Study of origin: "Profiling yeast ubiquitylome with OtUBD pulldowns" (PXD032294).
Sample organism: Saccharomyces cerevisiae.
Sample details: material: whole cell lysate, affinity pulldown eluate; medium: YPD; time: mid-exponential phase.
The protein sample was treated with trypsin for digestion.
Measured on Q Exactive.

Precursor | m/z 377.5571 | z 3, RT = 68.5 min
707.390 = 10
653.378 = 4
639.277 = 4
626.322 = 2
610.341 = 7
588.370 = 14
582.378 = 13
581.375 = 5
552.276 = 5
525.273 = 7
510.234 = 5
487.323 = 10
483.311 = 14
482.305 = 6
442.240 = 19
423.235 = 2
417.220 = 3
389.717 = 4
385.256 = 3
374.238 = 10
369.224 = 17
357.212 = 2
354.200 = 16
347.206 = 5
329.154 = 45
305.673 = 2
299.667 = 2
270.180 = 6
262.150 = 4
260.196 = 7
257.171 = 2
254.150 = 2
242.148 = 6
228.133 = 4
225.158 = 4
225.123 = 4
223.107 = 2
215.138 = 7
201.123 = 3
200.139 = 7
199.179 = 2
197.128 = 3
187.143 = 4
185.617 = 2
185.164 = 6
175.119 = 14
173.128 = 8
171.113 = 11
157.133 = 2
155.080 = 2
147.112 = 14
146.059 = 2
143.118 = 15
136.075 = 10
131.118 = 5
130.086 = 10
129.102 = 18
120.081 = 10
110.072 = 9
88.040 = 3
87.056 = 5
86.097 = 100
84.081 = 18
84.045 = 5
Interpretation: RGDLTTLNLK
Match confidence: 99%
PTMs: none
Calculated mass: 1129.6455 Da
Error: +3.5 ppm
Share of listed intensity explained: 55%
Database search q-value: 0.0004
Neutral mass: 1129.649 Da
Residues whose order the peaks leave open: R1-D3
What each peak is: 84.081 (K-NH3 immonium) | 86.097 (L/I immonium) | 87.056 (N immonium) | 88.040 (D immonium) | 129.102 (y1-H2O) | 130.086 (y1-NH3) | 147.112 (y1) | 187.143 (LT-CO internal) | 197.128 (LT-H2O internal) | 200.139 (LN-CO internal) | 215.138 (LT internal) | 228.133 (LN internal) | 260.196 (y2) | 329.154 (b3) | 357.212 (y3-NH3) | 374.238 (y3) | 442.240 (b4) | 487.323 (y4) | 525.273 (b5-H2O) | 588.370 (y5) | 626.322 (b6-H2O)
Probably co-isolated: GLVIPPR (2+), giving 171.113 (b2) | 175.119 (y1) | 270.180 (b3) | 369.224 (y3) | 482.305 (y4) | 581.375 (y5)